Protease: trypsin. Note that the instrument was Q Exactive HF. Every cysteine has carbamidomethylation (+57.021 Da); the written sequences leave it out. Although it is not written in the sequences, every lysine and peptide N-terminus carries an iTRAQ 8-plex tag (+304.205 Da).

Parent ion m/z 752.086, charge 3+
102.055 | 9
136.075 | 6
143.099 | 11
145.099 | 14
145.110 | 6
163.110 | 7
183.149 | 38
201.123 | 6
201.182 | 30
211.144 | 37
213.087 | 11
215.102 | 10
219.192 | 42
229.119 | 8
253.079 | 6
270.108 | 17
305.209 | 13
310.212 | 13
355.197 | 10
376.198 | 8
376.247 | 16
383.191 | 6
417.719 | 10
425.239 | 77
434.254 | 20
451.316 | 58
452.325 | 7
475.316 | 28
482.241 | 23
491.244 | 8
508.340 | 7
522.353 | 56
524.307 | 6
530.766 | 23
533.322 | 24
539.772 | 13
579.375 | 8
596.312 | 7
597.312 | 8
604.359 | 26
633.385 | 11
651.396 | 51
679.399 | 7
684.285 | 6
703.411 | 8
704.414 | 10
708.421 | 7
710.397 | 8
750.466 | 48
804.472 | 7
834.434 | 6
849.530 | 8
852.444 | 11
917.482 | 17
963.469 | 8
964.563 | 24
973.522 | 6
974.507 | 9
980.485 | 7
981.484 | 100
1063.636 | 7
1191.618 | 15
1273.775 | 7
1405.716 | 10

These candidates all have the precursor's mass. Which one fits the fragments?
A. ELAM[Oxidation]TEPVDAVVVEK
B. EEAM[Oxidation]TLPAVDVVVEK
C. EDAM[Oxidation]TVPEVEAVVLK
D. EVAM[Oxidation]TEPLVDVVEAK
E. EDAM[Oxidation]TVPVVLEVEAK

EVAM[Oxidation]TEPLVDVVEAK (D). Matched b and y fragment ions: 4 for A, 2 for B, 2 for C, 15 for D and 5 for E.

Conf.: 99%
Peak assignments:
mz,ion
981.48,b6
425.24,PLVD internal
451.32,y1
522.35,y2
651.40,y3
750.47,y4
183.15,PL-CO internal
211.14,PL internal
604.36,b3
533.32,b2
964.56,y6
434.25,b1
917.48,b6-CH4SO
1191.62,b8
310.21,PLV internal
633.39,y3-H2O
852.44,b5
215.10,VD internal
1405.72,b10
102.06,imm E
849.53,y5
229.12,VE internal
963.47,b6-H2O
1063.64,y7
1273.78,y9
834.43,b5-H2O
201.12,VE-CO internal
524.31,PLVDV internal